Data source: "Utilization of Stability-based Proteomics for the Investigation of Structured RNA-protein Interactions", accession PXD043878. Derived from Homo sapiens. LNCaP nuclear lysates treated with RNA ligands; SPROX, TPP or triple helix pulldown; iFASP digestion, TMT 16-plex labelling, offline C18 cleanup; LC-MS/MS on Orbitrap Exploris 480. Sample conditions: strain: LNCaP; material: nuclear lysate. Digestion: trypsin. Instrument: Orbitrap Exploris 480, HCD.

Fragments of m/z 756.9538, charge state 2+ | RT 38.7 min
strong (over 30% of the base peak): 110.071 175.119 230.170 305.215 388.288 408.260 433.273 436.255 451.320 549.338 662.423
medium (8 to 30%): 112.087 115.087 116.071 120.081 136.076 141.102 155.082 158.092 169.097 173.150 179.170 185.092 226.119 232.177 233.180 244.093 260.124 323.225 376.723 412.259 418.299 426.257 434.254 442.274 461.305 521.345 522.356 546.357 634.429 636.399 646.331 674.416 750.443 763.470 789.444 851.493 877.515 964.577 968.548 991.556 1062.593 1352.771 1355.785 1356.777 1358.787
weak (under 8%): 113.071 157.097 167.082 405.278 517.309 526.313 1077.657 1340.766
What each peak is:
- 451.320: y1 +K[+304.2071]
- 522.356: y2 +A
- 636.399: y3 +N
- 750.443: y4 +N
- 851.493: y5 +T
- 964.577: y6 +L
- 1077.657: y7 +L
- 436.255: b1 +[+304.2071]-M
- 549.338: b2 +L
- 662.423: b3 +L
- 763.470: b4 +T
- 877.515: b5 +N
- 991.556: b6 +N
- 1062.593: b7 +A
- 408.260: a1
- 521.345: a2
- 634.429: a3
- 305.215: cleaved tag
Assignment: [+304.2071]-MLLTNNAK[+304.2071]
Posterior probability: 0.99
Formula: C54[13C]14H119N13[15N]4O18S
Share of listed intensity explained: 39%
Bonds covered: 7 of 7
Source protein: Integrator complex subunit 2 (INTS2, Q9H0H0)
Location: 743-750
Precursor neutral mass: 1511.893 Da